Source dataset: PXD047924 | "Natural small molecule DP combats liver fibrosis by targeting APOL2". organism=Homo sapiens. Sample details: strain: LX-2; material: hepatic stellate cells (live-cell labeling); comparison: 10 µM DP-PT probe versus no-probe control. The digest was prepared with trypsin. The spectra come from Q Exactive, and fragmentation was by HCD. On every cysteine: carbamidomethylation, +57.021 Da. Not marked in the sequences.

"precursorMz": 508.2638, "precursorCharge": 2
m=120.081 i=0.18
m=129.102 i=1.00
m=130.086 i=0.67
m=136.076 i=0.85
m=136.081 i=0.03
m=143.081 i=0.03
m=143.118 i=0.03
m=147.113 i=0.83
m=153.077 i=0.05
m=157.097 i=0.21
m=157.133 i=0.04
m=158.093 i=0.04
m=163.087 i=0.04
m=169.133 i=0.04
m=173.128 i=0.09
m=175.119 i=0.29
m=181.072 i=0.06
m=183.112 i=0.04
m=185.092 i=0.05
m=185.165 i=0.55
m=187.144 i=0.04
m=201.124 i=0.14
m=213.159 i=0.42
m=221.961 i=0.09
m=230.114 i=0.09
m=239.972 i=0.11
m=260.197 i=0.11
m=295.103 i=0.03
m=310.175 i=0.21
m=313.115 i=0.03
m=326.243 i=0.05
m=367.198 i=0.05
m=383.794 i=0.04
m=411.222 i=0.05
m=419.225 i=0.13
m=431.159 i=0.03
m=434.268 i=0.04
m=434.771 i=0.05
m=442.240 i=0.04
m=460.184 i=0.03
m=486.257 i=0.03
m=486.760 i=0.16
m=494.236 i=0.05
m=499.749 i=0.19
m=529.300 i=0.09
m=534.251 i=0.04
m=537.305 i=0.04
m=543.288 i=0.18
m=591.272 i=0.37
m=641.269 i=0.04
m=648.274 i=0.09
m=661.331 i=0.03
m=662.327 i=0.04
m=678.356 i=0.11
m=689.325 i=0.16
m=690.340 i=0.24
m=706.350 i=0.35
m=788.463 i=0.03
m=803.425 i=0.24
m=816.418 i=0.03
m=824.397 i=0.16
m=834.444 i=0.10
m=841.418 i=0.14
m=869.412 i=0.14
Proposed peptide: (+43.01)-RLETYYK, 75%
Neutral mass: 1014.513 Da
Matched peaks: 147.113 -> y1, 310.175 -> y2, 816.418 -> y6, 442.240 -> b3, 543.288 -> b4, 706.350 -> b5, 869.412 -> b6, 129.102 -> y1-H2O, 130.086 -> y1-NH3, 689.325 -> b5-NH3, 678.356 -> a5, 841.418 -> a6, 499.749 -> p-NH3^2, 136.076 -> immonium Y